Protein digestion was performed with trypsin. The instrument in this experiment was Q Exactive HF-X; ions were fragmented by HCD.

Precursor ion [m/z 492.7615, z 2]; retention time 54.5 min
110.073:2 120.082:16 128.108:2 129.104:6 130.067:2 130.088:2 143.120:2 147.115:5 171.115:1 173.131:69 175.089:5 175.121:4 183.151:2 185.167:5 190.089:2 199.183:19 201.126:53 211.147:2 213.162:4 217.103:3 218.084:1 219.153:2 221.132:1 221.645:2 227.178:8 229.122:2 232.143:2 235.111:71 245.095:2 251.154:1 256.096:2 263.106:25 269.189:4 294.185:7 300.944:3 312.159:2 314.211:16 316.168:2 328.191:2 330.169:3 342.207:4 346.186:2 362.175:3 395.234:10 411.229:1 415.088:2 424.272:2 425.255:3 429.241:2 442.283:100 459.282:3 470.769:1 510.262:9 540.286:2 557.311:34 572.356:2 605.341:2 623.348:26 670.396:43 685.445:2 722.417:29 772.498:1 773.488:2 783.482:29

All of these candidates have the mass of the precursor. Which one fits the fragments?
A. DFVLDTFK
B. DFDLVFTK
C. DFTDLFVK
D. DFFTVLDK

Final answer: A, DFVLDTFK.

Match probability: 0.99
Peak annotations:
120.082,Imm-F
129.104,y1-H2O
130.088,y1-NH3
147.115,y1
235.111,a2
245.095,b2-H2O
263.106,b2
294.185,y2
312.159,int. LDT-H2O
328.191,int. VLD
330.169,int. LDT
362.175,b3
395.234,y3
429.241,int. VLDT
510.262,y4
605.341,y5-H2O
623.348,y5
722.417,y6
Apparently also in the isolation window: SLIIDPLGR, 2+, precursor 492.31. Ions: y1 175.121, b2 201.126, y2 232.143, b3 314.211, y4 442.283, y5 557.311, y6 670.396, y7 783.482